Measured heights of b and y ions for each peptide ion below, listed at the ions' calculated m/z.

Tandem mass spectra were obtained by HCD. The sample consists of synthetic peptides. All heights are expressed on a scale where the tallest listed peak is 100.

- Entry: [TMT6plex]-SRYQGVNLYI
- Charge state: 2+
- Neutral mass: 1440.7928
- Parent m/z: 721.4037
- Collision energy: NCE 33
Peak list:
132.102,3 <y(1)>
295.165,25 <y(2)>
411.227,3 <b(5)++>
460.761,8 <b(6)++>
473.303,3 <b(2)>
517.783,91 <b(7)++>
574.325,100 <b(8)++>
655.856,75 <b(9)++>
764.425,3 <b(4)>
821.447,1 <b(5)>
920.515,6 <b(6)>
1034.558,16 <b(7)>
1147.642,16 <b(8)>
END

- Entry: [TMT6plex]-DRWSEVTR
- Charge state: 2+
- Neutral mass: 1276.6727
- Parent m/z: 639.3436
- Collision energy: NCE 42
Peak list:
175.119,100 <y(1)>
276.167,10 <y(2)>
345.197,25 <b(1)>
375.235,26 <y(3)>
387.708,3 <b(4)++>
452.230,25 <b(5)++>
467.249,36 <y(7)++>
501.298,10 <b(2)>
501.764,7 <b(6)++>
504.278,4 <y(4)>
552.288,12 <b(7)++>
591.310,12 <y(5)>
777.389,26 <y(6)>
903.452,17 <b(5)>
933.490,3 <y(7)>
1002.521,4 <b(6)>
END

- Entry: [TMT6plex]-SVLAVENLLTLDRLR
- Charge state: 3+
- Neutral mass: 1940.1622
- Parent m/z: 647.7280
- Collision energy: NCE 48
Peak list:
175.119,47 <y(1)>
222.656,41 <y(3)++>
280.169,2 <y(4)++>
288.203,31 <y(2)>
317.202,40 <b(1)>
336.711,2 <y(5)++>
387.235,3 <y(6)++>
416.271,65 <b(2)>
443.777,3 <y(7)++>
444.304,16 <y(3)>
529.355,74 <b(3)>
557.341,3 <y(9)++>
559.331,1 <y(4)>
600.392,100 <b(4)>
699.460,26 <b(5)>
773.463,2 <y(6)>
828.503,18 <b(6)>
886.547,1 <y(7)>
942.546,9 <b(7)>
END

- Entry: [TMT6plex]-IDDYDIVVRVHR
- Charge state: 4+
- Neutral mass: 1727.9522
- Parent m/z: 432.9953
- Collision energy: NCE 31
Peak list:
175.119,26 <y(1)>
293.528,1 <y(7)+++>
312.178,2 <y(2)>
333.712,16 <y(5)++>
343.254,10 <b(1)>
383.246,56 <y(6)++>
411.246,6 <y(3)>
439.788,65 <y(7)++>
458.281,22 <b(2)>
497.301,80 <y(8)++>
573.308,100 <b(3)>
578.833,6 <y(9)++>
636.346,2 <y(10)++>
666.416,2 <y(5)>
709.398,1 <b(10)++>
736.371,10 <b(4)>
851.398,23 <b(5)>
END

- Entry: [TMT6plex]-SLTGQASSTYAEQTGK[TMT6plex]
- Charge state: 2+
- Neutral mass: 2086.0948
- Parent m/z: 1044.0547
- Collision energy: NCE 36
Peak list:
317.202,71 <b(1)>
376.276,52 <y(1)>
430.286,62 <b(2)>
433.297,81 <y(2)>
531.334,81 <b(3)>
534.345,81 <y(3)>
588.355,43 <b(4)>
662.403,71 <y(4)>
716.414,100 <b(5)>
787.451,67 <b(6)>
791.446,43 <y(5)>
862.483,67 <y(6)>
874.483,52 <b(7)>
961.515,29 <b(8)>
1025.547,52 <y(7)>
1062.563,29 <b(9)>
1126.594,24 <y(8)>
1213.626,38 <y(9)>
1225.626,29 <b(10)>
1296.663,33 <b(11)>
1300.658,52 <y(10)>
1371.695,43 <y(11)>
1425.706,38 <b(12)>
1499.754,5 <y(12)>
1553.765,10 <b(13)>
1556.775,43 <y(13)>
1657.823,33 <y(14)>
1770.907,5 <y(15)>
END

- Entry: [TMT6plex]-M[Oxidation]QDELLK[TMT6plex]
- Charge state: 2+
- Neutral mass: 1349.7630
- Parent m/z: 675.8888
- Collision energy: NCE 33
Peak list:
376.276,100 <y(1)>
377.206,22 <b(1)>
489.360,35 <y(2)>
505.264,4 <b(2)>
602.444,27 <y(3)>
620.291,24 <b(3)>
731.486,64 <y(4)>
749.334,8 <b(4)>
846.513,15 <y(5)>
862.418,8 <b(5)>
974.572,18 <y(6)>
END

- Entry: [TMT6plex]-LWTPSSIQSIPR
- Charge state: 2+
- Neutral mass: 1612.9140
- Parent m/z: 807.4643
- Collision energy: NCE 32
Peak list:
175.119,8 <y(1)>
272.172,25 <y(2)>
343.254,99 <b(1)>
385.256,4 <y(3)>
472.288,6 <y(4)>
492.777,3 <y(9)++>
529.334,53 <b(2)>
600.346,4 <y(5)>
630.381,64 <b(3)>
713.430,4 <y(6)>
800.462,5 <y(7)>
814.466,5 <b(5)>
887.495,5 <y(8)>
901.498,15 <b(6)>
984.547,100 <y(9)>
1014.582,13 <b(7)>
1085.595,49 <y(10)>
1142.641,7 <b(8)>
1229.673,14 <b(9)>
1271.674,92 <y(11)>
1342.757,11 <b(10)>
1439.810,6 <b(11)>
END

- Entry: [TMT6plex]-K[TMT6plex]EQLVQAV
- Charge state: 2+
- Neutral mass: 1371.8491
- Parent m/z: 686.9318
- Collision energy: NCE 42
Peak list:
118.086,11 <y(1)>
189.123,6 <y(2)>
317.182,1 <y(3)>
479.310,100 <b(4)++>
528.845,47 <b(5)++>
587.428,7 <b(1)>
592.874,31 <b(6)++>
628.392,3 <b(7)++>
716.471,9 <b(2)>
844.529,17 <b(3)>
957.613,11 <b(4)>
1056.682,6 <b(5)>
END

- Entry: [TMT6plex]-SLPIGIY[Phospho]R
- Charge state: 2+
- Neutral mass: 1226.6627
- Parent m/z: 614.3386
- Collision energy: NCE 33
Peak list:
175.119,45 <y(1)>
317.202,62 <b(1)>
399.699,5 <y(6)++>
418.149,9 <y(2)>
430.286,100 <b(2)>
527.339,5 <b(3)>
531.233,3 <y(3)>
588.254,29 <y(4)>
640.423,40 <b(4)>
697.445,35 <b(5)>
701.338,8 <y(5)>
798.391,100 <y(6)>
810.529,28 <b(6)>
911.475,19 <y(7)>
1053.558,18 <b(7)>
END

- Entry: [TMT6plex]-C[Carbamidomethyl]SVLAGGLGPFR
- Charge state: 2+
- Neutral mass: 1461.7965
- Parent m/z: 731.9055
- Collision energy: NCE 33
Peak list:
175.119,50 <y(1)>
390.201,100 <b(1)>
477.233,50 <b(2)>
576.301,50 <b(3)>
689.385,50 <b(4)>
703.389,50 <y(7)>
760.422,50 <b(5)>
774.426,50 <y(8)>
887.510,50 <y(9)>
987.549,50 <b(8)>
1073.610,50 <y(11)>
END

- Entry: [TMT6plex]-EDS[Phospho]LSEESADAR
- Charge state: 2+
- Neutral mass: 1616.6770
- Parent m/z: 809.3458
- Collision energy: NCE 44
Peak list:
175.119,32 <y(1)>
246.156,100 <y(2)>
359.213,11 <b(1)>
361.183,2 <y(3)>
432.220,2 <y(4)>
474.240,23 <b(2)>
519.252,6 <y(5)>
648.295,5 <y(6)>
864.369,2 <y(8)>
977.453,2 <y(9)>
END

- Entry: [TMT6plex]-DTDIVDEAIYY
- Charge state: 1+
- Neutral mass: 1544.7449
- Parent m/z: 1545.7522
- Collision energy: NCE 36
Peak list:
345.197,11 <b(1)>
446.245,5 <b(2)>
561.272,100 <b(3)>
674.356,29 <b(4)>
773.424,15 <b(5)>
888.451,55 <b(6)>
1017.494,39 <b(7)>
1088.531,18 <b(8)>
1201.615,3 <b(9)>
END